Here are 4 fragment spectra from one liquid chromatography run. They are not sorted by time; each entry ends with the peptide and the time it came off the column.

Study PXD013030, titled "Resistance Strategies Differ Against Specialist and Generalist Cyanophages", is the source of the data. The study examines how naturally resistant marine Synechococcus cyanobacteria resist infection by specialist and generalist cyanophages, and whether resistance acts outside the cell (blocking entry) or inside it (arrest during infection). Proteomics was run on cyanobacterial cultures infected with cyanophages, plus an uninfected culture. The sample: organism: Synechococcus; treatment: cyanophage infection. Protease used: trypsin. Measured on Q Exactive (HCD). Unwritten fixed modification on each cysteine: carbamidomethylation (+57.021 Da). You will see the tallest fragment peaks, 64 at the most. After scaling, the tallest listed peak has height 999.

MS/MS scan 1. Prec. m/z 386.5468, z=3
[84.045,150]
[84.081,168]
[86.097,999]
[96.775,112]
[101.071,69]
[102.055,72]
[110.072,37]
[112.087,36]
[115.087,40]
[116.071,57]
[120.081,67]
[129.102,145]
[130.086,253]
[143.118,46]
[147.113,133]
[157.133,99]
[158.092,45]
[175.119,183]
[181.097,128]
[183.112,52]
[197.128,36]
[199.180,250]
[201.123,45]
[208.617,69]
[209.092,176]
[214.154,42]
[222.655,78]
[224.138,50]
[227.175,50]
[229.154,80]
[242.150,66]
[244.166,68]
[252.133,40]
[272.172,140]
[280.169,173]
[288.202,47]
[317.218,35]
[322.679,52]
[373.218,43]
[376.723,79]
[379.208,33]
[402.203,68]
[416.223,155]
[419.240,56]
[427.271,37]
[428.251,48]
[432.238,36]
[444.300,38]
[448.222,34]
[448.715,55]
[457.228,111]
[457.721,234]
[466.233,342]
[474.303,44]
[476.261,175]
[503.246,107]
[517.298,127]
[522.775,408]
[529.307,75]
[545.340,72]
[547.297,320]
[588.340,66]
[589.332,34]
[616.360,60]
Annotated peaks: 86.097 is L/I immonium, 522.775 is y_8 2+, 466.233 is y_7 2+, 199.180 is a_2, 457.721 is y_7-NH3 2+, 175.119 is y_1, 280.169 is y_4 2+, 84.045 is E-H2O immonium, 457.228 is y_7-H2O 2+, 222.655 is y_3 2+, 102.055 is E immonium, 101.071 is Q immonium, 402.203 is y_6 2+, 242.150 is int LQ, 227.175 is b_2, 288.202 is y_2, 158.092 is y_1-NH3, 214.154 is int LQ-CO, 444.300 is y_3, 112.087 is R-NH3 immonium
Ranking:
1. LLQEDDRIR | 0.99
Elution time: 69.6 minutes

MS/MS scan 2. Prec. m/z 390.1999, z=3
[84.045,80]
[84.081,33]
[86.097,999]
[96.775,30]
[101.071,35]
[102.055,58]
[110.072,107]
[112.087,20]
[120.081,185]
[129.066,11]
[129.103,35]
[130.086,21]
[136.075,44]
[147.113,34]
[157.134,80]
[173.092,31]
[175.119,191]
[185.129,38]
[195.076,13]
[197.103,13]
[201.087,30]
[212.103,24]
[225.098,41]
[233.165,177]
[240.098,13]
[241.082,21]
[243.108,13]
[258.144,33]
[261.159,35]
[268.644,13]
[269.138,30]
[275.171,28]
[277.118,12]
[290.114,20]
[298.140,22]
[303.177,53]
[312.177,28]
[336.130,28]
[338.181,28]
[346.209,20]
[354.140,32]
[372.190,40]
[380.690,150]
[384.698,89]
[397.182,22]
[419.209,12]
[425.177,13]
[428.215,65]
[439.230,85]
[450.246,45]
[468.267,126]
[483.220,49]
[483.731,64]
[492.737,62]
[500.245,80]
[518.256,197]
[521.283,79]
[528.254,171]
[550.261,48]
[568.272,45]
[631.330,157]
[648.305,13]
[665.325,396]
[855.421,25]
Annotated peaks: 86.097 is L/I immonium, 175.119 is y_1, 528.254 is y_9 2+, 631.330 is y_5, 468.267 is y_4, 110.072 is H immonium, 384.698 is y_6 2+, 157.134 is a_2, 84.045 is E-H2O immonium, 428.215 is y_7 2+, 483.731 is y_8-H2O 2+, 492.737 is y_8 2+, 102.055 is E immonium, 136.075 is Y immonium, 225.098 is int SH, 185.129 is b_2, 354.140 is int ESH, 173.092 is int AE-CO, 201.087 is int AE, 312.177 is y_2, 336.130 is int ESH-H2O, 855.421 is y_7, 112.087 is R-NH3 immonium, 197.103 is int SH-CO, 425.177 is int AESH, 419.209 is y_7-H2O 2+
Ranking:
1. LAESHYGVHR | 0.99
Elution time: 49.9 minutes

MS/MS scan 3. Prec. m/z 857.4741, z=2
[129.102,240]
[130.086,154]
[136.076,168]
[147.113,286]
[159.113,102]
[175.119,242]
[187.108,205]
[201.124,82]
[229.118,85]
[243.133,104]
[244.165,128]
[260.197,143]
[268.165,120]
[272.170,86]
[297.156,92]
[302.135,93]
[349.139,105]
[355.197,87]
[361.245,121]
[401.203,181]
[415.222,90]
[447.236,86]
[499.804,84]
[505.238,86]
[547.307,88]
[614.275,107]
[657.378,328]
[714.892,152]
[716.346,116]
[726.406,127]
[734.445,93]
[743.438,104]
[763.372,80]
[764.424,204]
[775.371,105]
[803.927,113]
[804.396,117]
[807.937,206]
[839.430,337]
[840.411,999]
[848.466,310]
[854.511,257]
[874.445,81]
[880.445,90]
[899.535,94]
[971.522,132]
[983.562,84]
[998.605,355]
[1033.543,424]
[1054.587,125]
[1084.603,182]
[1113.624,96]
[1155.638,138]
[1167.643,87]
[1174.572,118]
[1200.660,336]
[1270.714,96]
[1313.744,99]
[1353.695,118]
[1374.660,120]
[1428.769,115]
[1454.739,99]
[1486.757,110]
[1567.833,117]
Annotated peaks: 998.605 is y_9, 1200.660 is y_11, 657.378 is y_12 2+, 848.466 is precursor-H2O 2+, 147.113 is y_1, 129.102 is y_1-H2O, 807.937 is y_15 2+, 187.108 is b_2, 764.424 is y_14 2+, 401.203 is b_4, 130.086 is y_1-NH3, 714.892 is y_13 2+, 260.197 is y_2, 971.522 is b_9, 726.406 is y_7-NH3, 361.245 is y_3, 268.165 is b_3-H2O, 1353.695 is b_13, 1567.833 is b_15, 716.346 is b_7, 1428.769 is y_13, 743.438 is y_7, 159.113 is a_2, 1313.744 is y_12, 1454.739 is b_14, 1113.624 is y_10, 899.535 is y_8, 302.135 is int SVD, 415.222 is int SVDL, 547.307 is y_5, 1167.643 is b_11, 229.118 is int DL, 499.804 is y_9 2+, 201.124 is int LS
Ranking:
1. VSVDLSDVRPVGETLK | 0.99
Elution time: 138.7 minutes

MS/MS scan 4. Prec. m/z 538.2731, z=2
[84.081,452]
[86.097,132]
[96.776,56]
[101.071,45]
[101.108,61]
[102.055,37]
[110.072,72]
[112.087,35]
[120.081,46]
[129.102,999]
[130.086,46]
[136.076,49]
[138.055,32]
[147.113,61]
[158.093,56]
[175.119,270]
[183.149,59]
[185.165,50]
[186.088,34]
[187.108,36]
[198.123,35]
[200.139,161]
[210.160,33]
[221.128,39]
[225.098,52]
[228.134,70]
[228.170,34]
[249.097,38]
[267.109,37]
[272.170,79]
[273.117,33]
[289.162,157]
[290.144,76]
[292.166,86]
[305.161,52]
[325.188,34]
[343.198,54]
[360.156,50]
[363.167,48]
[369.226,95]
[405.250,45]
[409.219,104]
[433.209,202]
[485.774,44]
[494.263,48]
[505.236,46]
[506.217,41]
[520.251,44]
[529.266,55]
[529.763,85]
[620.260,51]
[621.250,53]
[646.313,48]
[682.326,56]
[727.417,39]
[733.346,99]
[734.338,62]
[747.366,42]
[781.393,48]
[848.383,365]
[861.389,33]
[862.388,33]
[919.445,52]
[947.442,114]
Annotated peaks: 84.081 is K-NH3 immonium, 175.119 is y_1, 289.162 is y_2, 86.097 is L/I immonium, 947.442 is y_8, 733.346 is y_6, 529.763 is precursor-NH3 2+, 101.108 is a_1, 158.093 is y_1-NH3, 529.266 is precursor-H2O 2+, 343.198 is b_3, 620.260 is y_5, 505.236 is y_4, 112.087 is R-NH3 immonium, 228.170 is b_2, 325.188 is b_3-H2O, 210.160 is b_2-H2O
Ranking:
1. KVN(+0.98)IDTDNR | 0.95
Elution time: 49.0 minutes